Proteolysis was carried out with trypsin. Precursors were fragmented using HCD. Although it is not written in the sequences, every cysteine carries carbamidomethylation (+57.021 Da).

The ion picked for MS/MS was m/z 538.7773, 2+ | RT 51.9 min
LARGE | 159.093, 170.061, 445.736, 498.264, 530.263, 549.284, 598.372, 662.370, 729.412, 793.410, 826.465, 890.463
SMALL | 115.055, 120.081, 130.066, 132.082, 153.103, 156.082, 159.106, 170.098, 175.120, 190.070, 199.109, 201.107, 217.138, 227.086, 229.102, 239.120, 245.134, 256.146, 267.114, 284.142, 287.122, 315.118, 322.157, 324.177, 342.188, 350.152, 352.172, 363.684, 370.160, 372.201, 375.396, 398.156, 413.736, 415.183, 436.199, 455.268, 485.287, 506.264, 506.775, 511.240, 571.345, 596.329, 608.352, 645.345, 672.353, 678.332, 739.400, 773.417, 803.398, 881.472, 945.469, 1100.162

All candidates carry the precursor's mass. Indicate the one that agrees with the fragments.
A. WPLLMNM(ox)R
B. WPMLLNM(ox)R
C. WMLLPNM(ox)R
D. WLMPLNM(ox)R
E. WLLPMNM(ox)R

B - WPMLLNM(ox)R.

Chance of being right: 99%
Ions assigned: y7-64 = 826.465; immonium W = 159.093; y7 = 890.463; y5 = 662.370; y6-64 = 729.412; y7^2 = 445.736; y5-64 = 598.372; y6 = 793.410; parent-17^2 = 530.263; y4 = 549.284; y4-64 = 485.287; y3 = 436.199; int(PM-28) = 201.107; int(PM) = 229.102; y7-64^2 = 413.736; y2 = 322.157; a2 = 256.146; int(PML) = 342.188; y3-64 = 372.201; b2 = 284.142; b3 = 415.183; y1 = 175.120; int(ML-28) = 217.138; parent-64^2 = 506.775; y5-17 = 645.345; int(ML) = 245.134; int(PMLL) = 455.268